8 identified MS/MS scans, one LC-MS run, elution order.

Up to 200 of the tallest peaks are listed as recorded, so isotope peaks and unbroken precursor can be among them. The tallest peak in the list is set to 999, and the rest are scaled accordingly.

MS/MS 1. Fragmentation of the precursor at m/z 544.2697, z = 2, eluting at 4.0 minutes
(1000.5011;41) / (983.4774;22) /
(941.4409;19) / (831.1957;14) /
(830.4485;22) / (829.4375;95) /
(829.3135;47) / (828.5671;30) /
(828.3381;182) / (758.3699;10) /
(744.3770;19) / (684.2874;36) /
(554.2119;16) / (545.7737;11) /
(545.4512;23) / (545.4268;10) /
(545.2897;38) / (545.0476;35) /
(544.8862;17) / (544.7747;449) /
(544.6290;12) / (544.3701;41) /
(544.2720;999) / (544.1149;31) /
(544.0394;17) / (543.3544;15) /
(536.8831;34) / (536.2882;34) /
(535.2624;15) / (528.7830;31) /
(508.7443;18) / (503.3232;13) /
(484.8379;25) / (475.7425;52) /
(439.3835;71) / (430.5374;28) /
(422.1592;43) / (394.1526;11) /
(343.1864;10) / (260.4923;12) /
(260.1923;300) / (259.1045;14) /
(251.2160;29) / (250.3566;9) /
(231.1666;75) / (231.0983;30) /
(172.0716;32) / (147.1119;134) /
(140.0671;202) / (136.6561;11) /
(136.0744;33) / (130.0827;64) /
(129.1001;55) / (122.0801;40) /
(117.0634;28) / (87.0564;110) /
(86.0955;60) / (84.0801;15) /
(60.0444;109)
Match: SGNYYKDIK (high)
Formula: C49H74N12O16
Mass error: -8.9 ppm
Backbone bonds with an ion: 6 of 8
Protein match: Equatorin (A0A9L0TDE5)
Labelled peaks:
60.0444,a1
84.0801,imm. K-17
86.0955,imm. L/I
117.0634,a2
129.1001,y1-18
130.0827,y1-17
136.0744,imm. Y
147.1119,y1
172.0716,int GN
259.1045,b3
260.1923,y2
422.1592,b4
503.3232,y4
535.2624,precursor-18^2
544.2720,precursor^2
544.7747,precursor^2 isotope
828.3381,b7
829.4375,y6
830.4485,y6 isotope
941.4409,b8
983.4774,y8-17
1000.5011,y8

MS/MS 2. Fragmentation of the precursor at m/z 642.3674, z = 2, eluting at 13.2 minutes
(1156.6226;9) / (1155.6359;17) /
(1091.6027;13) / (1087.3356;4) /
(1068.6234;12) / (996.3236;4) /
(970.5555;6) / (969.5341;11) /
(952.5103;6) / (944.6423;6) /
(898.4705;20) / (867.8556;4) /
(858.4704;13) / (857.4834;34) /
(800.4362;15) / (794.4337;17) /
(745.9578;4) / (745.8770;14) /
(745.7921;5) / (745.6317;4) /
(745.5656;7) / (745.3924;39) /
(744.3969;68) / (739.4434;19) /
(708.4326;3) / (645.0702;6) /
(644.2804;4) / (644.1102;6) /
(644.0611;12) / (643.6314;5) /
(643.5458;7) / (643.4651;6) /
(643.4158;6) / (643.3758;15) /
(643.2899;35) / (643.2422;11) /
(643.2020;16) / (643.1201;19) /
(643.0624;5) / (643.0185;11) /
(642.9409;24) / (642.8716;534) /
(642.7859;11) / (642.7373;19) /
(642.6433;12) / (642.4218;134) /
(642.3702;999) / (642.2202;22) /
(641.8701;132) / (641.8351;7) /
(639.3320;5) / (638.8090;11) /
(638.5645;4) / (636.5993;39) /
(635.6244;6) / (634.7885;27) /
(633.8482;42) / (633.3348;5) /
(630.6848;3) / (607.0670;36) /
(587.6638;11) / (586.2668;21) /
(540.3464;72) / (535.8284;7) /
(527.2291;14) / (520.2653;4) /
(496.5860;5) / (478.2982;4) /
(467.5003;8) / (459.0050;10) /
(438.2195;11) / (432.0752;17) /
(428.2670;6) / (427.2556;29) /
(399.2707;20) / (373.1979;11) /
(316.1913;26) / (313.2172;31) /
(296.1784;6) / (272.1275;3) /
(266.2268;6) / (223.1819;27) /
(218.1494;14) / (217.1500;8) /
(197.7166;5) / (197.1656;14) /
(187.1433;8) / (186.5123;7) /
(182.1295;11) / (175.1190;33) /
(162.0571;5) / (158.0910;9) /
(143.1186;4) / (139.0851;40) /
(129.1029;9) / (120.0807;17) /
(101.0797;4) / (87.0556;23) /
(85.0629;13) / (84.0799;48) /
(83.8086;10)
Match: KANILPATSVNR (high)
Formula: C55H98N18O17
Mass error: -12.1 ppm
Backbone bonds with an ion: 6 of 11
Labelled peaks:
84.0799,imm. K-17
87.0556,imm. N
158.0910,y1-17
175.1190,y1
182.1295,b2-18
399.2707,a4
427.2556,b4
540.3464,b5
633.8482,precursor-17^2
642.3702,precursor^2
708.4326,b7
744.3969,y7
857.4834,y8
970.5555,y9
1091.6027,b11-18
1155.6359,y11

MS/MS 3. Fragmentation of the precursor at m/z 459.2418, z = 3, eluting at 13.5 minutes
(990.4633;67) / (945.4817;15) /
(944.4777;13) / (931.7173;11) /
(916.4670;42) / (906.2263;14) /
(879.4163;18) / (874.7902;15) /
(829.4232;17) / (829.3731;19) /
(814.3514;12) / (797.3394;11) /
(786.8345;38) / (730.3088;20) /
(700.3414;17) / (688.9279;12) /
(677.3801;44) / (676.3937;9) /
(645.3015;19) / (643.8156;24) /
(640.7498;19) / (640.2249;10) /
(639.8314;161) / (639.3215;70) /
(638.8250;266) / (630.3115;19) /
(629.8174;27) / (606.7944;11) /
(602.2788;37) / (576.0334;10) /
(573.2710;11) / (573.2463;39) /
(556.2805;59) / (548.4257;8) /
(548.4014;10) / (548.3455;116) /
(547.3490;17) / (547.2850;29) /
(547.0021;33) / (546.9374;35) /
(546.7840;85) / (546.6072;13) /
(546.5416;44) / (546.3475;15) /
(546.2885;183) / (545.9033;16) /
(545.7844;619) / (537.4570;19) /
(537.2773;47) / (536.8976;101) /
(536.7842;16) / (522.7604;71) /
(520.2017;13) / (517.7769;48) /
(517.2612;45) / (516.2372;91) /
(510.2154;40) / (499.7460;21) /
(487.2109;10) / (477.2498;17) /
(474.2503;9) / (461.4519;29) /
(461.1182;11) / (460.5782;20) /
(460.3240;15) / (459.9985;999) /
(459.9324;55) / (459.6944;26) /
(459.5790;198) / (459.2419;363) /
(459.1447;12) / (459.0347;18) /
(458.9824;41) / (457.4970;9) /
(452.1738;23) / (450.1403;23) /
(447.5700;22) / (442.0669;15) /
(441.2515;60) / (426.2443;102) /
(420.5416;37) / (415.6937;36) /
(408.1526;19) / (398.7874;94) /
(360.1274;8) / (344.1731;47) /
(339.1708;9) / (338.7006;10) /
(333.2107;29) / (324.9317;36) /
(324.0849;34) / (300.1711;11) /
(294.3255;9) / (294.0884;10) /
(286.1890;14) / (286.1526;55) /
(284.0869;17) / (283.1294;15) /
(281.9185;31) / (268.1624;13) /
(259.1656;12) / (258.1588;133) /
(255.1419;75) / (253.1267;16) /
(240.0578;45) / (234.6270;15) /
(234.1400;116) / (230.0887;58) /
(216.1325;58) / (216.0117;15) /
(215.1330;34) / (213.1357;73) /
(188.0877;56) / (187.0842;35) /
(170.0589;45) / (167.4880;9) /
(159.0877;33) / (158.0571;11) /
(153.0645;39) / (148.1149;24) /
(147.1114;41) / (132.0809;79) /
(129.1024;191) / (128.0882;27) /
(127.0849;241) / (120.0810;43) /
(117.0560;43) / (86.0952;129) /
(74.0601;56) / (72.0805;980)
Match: VWGKNDETLVSK (high)
Formula: C61H98N16O20
Mass error: -7.8 ppm
Backbone bonds with an ion: 7 of 11
Protein match: Izumo sperm-oocyte fusion 1 (IZUMO1, A0A3Q2KUM8)
Labelled peaks:
72.0805,imm. V
74.0601,y1^2
86.0952,imm. L/I
129.1024,y1-18
147.1114,y1
159.0877,imm. W
216.1325,y2-18
234.1400,y2
258.1588,a2
286.1526,b2
333.2107,y3
338.7006,y6^2
459.2419,precursor^3
459.5790,precursor^3 isotope
487.2109,int KNDE
536.7842,y10-18^2
537.2773,y10-17^2
545.7844,y10^2
546.2885,y10^2 isotope
547.3490,y5
606.7944,b11-17^2
629.8174,y11-18^2
630.3115,y11-17^2
638.8250,y11^2
639.3215,y11^2 isotope
676.3937,y6
700.3414,b6
829.3731,b7

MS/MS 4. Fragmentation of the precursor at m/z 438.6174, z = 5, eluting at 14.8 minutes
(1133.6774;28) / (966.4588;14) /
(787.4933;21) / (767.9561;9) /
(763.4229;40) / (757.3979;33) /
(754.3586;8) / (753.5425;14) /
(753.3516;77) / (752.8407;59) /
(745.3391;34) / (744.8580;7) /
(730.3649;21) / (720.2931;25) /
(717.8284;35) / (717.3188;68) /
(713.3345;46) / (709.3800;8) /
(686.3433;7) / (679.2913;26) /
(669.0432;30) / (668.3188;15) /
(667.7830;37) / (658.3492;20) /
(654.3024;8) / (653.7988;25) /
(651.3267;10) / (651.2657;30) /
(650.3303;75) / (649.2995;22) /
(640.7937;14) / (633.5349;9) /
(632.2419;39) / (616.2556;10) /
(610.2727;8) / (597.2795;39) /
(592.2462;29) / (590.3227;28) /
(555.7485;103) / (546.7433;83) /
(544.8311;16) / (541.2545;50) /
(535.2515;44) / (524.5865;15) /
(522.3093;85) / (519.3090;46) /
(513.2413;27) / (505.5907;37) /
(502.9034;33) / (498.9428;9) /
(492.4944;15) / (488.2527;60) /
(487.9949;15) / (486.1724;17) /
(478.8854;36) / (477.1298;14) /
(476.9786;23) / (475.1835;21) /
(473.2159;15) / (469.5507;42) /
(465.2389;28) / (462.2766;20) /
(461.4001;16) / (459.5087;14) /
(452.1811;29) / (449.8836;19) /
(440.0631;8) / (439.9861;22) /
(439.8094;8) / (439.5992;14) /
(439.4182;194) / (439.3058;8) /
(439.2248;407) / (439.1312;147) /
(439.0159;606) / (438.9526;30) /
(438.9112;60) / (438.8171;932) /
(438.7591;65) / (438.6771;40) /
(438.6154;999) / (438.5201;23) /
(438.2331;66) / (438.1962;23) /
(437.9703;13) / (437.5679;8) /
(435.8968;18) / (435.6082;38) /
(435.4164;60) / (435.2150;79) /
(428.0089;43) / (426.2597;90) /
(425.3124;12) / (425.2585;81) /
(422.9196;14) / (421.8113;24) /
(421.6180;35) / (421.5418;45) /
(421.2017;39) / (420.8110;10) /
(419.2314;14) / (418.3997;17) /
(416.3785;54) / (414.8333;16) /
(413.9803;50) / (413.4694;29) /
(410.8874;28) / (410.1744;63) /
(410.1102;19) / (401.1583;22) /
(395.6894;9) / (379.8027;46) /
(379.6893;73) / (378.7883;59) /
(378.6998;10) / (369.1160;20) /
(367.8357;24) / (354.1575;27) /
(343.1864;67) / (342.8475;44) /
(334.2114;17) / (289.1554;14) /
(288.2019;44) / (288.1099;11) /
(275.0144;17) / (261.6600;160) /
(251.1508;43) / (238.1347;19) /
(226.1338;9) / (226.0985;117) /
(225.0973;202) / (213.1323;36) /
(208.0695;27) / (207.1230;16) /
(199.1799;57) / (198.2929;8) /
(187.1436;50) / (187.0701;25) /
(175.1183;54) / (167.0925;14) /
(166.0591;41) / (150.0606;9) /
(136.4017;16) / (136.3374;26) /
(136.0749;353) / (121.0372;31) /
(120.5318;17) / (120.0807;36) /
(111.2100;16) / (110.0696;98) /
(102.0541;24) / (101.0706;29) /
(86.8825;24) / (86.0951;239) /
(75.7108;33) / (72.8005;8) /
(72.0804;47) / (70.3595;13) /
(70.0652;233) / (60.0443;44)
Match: SHQGEHERPEFVAYPHLR (high)
Formula: C97H141N31O28
Mass error: -2.6 ppm
Backbone bonds with an ion: 10 of 17
Protein match: Cytochrome c oxidase subunit (COX6A1, F6RVC7)
Labelled peaks:
60.0443,a1
70.0652,imm. P
72.0804,imm. V
86.0951,imm. L/I
101.0706,imm. Q
102.0541,imm. E
110.0696,imm. H
120.0807,imm. F
136.0749,imm. Y
175.1183,y1
187.0701,int GE
213.1323,y3^2
225.0973,b2
261.6600,y4^2
288.2019,y2
343.1864,y5^2
410.1744,b4
425.2585,y3
435.2150,precursor-17^5
435.4164,precursor-17^5 isotope
438.6154,precursor^5
438.8171,precursor^5 isotope
439.0159,precursor^5 2nd isotope
522.3093,y4
667.7830,b11^2
717.3188,b12^2
752.8407,b13^2
757.3979,y12^2

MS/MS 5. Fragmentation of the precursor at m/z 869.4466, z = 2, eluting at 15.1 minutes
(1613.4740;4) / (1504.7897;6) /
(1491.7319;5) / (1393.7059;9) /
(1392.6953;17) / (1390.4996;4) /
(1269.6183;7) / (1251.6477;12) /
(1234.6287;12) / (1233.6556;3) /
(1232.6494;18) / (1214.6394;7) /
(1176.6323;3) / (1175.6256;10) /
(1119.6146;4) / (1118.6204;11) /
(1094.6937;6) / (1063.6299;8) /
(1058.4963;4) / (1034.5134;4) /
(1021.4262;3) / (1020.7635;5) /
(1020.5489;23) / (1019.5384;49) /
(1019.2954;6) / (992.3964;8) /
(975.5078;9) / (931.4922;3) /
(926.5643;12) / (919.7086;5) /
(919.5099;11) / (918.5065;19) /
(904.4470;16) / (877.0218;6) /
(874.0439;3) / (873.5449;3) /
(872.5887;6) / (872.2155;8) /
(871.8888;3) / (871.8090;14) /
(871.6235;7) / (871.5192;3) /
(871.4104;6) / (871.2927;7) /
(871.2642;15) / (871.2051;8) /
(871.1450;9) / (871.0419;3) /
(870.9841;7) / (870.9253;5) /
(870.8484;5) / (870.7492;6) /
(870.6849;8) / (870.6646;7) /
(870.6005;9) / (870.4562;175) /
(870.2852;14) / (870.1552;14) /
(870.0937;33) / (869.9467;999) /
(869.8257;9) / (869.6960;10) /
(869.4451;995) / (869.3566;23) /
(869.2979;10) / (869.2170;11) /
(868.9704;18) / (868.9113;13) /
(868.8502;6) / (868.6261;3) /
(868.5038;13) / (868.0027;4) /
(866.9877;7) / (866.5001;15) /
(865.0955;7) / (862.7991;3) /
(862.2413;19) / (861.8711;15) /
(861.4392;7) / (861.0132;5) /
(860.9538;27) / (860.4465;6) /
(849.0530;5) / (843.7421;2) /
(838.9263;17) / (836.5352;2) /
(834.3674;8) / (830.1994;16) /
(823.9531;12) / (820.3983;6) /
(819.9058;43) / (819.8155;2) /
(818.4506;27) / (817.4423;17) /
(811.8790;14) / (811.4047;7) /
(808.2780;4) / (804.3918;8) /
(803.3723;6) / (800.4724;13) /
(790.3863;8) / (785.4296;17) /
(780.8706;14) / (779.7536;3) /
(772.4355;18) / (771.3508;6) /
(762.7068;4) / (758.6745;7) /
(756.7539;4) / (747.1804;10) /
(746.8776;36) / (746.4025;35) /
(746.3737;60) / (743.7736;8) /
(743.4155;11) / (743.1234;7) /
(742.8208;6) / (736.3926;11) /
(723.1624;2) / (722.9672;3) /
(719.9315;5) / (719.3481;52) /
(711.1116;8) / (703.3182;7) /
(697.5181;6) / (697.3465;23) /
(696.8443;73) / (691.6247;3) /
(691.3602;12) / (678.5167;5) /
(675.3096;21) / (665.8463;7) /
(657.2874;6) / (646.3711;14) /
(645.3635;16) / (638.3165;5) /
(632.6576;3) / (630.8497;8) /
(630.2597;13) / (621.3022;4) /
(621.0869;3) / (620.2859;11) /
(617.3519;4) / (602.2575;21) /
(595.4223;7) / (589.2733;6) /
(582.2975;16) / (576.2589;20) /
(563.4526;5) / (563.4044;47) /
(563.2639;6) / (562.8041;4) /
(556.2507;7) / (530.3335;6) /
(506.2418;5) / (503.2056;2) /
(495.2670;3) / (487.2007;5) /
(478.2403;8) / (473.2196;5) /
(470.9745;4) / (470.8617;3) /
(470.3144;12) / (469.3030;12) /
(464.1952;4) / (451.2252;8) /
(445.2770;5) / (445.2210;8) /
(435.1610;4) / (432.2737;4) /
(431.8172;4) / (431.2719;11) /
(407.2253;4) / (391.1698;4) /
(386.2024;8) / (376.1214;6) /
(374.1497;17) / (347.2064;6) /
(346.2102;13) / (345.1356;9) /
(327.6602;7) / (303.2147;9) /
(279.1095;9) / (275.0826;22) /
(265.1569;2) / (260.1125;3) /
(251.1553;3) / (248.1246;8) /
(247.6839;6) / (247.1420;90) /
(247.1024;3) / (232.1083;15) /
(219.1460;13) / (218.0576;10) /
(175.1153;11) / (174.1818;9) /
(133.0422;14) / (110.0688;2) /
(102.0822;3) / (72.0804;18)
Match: VFVC(+57.02)GGVTTATDVQKR (high)
Formula: C74H124N22O24S
Mass error: -5.4 ppm
Backbone bonds with an ion: 15 of 15
Labelled peaks:
72.0804,imm. V
133.0422,imm. C(cam)
175.1153,y1
218.0576,int C(+57.02)G
219.1460,a2
247.1420,b2
303.2147,y2
346.2102,b3
374.1497,int VC(+57.02)GG
431.2719,y3
432.2737,y3 isotope
464.1952,int FVC(+57.02)G
506.2418,b4
530.3335,y4
563.2639,b5
620.2859,b6
645.3635,y5
696.8443,y13^2
697.3465,y13^2 isotope
719.3481,b7
746.3737,y14^2
746.4025,y6
746.8776,y14^2 isotope
811.4047,y15-17^2
817.4423,y7
819.9058,y15^2
860.4465,precursor-18^2
860.9538,precursor-17^2
869.4451,precursor^2
869.9467,precursor^2 isotope
918.5065,y8
919.5099,y8 isotope
1019.5384,y9
1020.5489,y9 isotope
1118.6204,y10
1119.6146,y10 isotope
1175.6256,y11
1176.6323,y11 isotope
1214.6394,y12-18
1232.6494,y12
1233.6556,y12 isotope
1392.6953,y13
1393.7059,y13 isotope
1491.7319,y14

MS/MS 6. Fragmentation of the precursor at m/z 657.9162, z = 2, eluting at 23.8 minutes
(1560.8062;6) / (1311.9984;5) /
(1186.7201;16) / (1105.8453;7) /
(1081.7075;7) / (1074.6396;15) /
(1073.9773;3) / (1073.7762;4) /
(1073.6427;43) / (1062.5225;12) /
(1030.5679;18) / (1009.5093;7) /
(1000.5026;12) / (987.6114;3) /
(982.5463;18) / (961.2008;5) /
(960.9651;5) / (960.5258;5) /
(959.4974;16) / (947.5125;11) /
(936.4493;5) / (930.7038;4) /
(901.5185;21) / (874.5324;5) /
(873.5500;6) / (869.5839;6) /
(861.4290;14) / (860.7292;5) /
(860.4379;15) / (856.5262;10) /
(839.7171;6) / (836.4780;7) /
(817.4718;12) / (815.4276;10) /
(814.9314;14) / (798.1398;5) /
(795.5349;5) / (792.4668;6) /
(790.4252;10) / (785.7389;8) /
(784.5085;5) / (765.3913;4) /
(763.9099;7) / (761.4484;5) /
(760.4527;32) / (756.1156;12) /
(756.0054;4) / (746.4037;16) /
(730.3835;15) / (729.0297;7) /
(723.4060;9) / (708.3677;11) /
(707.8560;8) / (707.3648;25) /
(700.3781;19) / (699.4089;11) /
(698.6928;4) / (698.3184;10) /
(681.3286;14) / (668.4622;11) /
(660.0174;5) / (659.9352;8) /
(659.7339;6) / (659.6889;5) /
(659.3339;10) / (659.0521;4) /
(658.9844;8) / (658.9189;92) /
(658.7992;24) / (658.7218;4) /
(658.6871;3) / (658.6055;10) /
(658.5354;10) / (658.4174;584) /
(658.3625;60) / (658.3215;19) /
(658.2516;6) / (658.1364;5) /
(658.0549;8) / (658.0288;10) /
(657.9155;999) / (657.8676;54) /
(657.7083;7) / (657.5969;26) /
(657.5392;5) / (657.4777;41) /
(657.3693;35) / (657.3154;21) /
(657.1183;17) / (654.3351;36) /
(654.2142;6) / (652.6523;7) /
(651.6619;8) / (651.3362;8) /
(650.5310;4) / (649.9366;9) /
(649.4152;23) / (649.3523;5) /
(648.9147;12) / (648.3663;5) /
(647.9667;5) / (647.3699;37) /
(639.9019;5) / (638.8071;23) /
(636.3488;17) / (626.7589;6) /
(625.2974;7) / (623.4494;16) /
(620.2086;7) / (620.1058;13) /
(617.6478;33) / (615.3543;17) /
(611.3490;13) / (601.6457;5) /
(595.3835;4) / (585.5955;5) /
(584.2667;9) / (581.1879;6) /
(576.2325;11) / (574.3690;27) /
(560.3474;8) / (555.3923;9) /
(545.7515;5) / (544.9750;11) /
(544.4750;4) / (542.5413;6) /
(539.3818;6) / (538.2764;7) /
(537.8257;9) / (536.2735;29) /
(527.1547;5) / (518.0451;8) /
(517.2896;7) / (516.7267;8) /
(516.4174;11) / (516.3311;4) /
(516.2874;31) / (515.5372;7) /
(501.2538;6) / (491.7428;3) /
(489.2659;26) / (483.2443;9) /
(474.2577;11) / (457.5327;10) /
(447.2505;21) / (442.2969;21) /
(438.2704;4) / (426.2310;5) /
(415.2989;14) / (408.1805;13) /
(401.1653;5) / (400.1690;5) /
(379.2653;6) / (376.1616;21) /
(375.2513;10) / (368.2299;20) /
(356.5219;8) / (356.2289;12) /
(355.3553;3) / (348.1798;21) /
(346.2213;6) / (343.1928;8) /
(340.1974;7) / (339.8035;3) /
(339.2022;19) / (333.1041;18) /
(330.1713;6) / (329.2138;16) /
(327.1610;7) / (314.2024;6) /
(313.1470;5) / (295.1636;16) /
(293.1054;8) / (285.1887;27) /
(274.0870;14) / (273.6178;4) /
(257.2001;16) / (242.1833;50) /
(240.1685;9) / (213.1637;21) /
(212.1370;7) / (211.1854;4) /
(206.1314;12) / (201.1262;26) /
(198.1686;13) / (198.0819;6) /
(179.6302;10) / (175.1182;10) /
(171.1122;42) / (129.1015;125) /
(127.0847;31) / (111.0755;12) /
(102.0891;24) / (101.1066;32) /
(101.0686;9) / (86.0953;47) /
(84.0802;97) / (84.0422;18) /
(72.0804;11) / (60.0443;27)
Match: KLSIIISLVGGSK (high)
Formula: C60H111N15O17
Mass error: -7.9 ppm
Backbone bonds with an ion: 8 of 12
Protein match: ATP binding cassette subfamily A member 14 (ABCA14, F6UX18)
Labelled peaks:
60.0443,imm. S
72.0804,imm. V
84.0802,imm. K-17
86.0953,imm. L/I
101.1066,a1
129.1015,y1-18
242.1833,b2
314.2024,int LSI
329.2138,b3
330.1713,y4-18
348.1798,y4
442.2969,b4
447.2505,y5
647.3699,y7
648.9147,precursor-18^2
657.9155,precursor^2
668.4622,b6
760.4527,y8
1073.6427,y11
1074.6396,y11 isotope
1186.7201,y12

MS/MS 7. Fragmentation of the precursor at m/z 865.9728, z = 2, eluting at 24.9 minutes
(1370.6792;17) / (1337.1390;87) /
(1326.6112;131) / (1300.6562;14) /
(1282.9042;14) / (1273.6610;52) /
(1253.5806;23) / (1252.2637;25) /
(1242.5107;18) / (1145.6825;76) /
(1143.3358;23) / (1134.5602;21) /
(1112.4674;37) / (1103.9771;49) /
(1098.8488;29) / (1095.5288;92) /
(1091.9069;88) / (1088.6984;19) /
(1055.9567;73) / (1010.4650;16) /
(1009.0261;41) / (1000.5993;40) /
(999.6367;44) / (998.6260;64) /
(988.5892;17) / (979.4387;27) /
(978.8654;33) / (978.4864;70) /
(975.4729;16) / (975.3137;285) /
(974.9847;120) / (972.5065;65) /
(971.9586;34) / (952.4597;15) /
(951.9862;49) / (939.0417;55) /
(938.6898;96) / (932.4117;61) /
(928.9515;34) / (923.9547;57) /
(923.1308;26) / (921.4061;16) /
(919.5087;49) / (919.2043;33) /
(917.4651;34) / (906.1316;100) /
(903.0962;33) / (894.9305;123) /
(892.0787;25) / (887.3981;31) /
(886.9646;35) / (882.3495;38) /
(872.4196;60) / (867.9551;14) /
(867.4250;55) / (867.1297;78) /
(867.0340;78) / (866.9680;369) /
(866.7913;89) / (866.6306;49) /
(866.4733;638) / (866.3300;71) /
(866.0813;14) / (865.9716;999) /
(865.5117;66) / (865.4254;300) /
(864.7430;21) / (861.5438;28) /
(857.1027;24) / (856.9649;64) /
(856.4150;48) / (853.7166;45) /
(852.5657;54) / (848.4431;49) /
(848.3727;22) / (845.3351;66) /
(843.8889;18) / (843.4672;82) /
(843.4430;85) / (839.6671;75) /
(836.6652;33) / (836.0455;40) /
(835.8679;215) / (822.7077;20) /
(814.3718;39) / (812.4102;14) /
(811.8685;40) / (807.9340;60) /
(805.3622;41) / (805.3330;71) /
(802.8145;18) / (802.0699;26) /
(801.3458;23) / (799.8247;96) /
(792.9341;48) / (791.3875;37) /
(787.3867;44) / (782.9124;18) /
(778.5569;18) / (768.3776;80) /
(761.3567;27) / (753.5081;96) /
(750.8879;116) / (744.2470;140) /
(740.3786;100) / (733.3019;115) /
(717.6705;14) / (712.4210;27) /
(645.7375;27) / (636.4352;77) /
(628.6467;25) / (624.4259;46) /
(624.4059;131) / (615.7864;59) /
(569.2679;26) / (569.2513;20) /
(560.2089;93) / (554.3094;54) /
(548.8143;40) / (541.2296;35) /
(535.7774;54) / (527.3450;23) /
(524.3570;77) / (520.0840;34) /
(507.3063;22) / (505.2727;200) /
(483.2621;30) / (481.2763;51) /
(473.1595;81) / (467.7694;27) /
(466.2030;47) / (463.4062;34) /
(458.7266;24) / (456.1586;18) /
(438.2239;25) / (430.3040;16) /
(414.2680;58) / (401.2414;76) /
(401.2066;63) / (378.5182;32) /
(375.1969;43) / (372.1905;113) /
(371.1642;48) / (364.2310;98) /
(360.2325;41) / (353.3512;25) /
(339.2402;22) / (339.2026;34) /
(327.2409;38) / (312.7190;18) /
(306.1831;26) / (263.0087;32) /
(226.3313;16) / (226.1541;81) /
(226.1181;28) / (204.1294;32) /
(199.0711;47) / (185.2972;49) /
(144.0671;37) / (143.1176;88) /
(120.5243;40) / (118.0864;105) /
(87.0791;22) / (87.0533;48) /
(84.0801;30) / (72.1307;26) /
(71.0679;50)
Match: ENDNLFFVKPIPLGK (fairly high)
Formula: C82H127N19O22
Mass error: -5.3 ppm
Backbone bonds with an ion: 9 of 14
Protein match: DnaJ heat shock protein family (Hsp40) member B13 (DNAJB13, A0A9L0RWH8)
Labelled peaks:
84.0801,imm. K-17
87.0533,imm. N
204.1294,y2
414.2680,y4
473.1595,b4
527.3450,y5
624.4059,y6
733.3019,b6
792.9341,b14^2
856.9649,precursor-18^2
865.9716,precursor^2
866.4733,precursor^2 isotope
866.9680,precursor^2 2nd isotope
979.4387,b8
998.6260,y9
999.6367,y9 isotope
1145.6825,y10
1300.6562,b11-17

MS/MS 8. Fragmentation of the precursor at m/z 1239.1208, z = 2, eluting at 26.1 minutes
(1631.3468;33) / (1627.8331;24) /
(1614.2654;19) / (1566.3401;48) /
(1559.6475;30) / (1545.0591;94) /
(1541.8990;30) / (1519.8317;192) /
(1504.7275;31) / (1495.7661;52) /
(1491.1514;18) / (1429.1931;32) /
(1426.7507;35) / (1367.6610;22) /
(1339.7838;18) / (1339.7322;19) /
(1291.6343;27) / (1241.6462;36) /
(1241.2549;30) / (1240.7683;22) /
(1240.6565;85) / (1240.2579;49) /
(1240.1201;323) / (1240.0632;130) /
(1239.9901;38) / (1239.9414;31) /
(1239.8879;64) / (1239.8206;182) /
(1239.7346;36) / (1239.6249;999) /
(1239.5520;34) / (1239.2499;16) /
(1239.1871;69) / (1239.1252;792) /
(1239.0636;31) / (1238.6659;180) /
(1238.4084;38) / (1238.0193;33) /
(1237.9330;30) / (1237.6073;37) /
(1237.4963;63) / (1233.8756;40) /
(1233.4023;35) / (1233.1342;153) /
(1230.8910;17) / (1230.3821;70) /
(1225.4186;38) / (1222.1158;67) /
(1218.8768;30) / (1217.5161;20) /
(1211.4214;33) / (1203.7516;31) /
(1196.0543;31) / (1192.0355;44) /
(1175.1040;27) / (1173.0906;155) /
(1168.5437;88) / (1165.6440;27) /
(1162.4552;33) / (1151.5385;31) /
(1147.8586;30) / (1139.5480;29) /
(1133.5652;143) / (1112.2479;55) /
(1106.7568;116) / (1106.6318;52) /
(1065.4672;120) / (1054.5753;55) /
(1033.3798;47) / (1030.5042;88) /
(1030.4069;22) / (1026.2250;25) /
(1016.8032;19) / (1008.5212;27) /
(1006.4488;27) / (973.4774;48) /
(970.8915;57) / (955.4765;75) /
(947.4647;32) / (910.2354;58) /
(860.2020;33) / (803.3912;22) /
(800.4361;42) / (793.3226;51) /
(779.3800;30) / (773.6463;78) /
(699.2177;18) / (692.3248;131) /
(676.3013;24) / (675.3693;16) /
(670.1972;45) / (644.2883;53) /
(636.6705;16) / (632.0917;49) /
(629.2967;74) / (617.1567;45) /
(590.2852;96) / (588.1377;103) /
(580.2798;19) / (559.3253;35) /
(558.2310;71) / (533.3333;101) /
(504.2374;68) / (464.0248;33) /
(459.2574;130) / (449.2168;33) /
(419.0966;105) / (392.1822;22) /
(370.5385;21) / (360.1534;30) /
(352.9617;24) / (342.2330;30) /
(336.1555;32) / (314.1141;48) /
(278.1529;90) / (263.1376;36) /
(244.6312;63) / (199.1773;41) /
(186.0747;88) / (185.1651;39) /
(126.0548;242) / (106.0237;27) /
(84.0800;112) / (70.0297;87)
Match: MLDLYSQISSVPIGYNHPALMK (fairly high)
Formula: C112H177N27O32S2
Mass error: -9.0 ppm
Backbone bonds with an ion: 7 of 21
Protein match: 4-aminobutyrate aminotransferase, mitochondrial (ABAT, A0A5F5PIM6)
Labelled peaks:
84.0800,imm. K-17
278.1529,y2
360.1534,b3
559.3253,y5
947.4647,b8-17
973.4774,y8
1030.5042,y9
1239.1252,precursor^2
1339.7322,y12
1426.7507,y13
1495.7661,y14-18

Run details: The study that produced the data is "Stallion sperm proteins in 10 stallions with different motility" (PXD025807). The sample analysed here came from Equus caballus. Sample details: material: spermatozoa; method: reversed-phase UHPLC, positive ESI, Q-TOF, auto MS/MS, label-free. Digestion: trypsin. These are CID spectra.